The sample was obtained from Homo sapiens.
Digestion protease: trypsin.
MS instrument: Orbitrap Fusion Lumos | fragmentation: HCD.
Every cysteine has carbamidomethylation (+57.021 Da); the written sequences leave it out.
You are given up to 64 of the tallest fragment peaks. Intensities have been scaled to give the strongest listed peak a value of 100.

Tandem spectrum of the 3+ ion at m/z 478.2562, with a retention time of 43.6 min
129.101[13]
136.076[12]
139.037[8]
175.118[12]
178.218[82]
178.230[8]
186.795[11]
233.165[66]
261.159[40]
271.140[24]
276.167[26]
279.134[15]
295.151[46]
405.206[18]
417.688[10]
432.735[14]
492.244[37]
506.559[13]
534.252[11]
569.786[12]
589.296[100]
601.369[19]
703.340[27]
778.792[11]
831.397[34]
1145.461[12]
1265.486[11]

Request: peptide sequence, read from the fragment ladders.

The precursor, m/z 478.2562 with charge state 3+, has neutral mass 1431.747 Da.

Starting from water plus a proton (19.018), the y series reads from the C-terminus:
y1 175.118: +156.100 = R
y2 276.167: +101.049 = T
y3 405.206: +129.039 = E
y4 492.244: +87.038 = S
y5 589.296: +97.052 = P
y6 703.340: +114.044 = N
y7 831.397: +128.057 = Q
Whole peptide (MH+) minus the last y ion: 601.36 = an open gap

These steps get as far as [601.36 Da]QNPSETR, leaving the gaps open.

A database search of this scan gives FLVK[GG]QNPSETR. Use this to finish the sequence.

Gap 601.36 -> FLVK[GG] (601.359)
Total: 1431.747 Da calculated, 1431.747 Da from the precursor.

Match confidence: near certain, 99%
Marked peaks: 589.296 [y5], 233.165 [a2], 295.151 [y5^2], 261.159 [b2], 492.244 [y4], 831.397 [y7], 703.340 [y6], 276.167 [y2], 405.206 [y3], 175.118 [y1]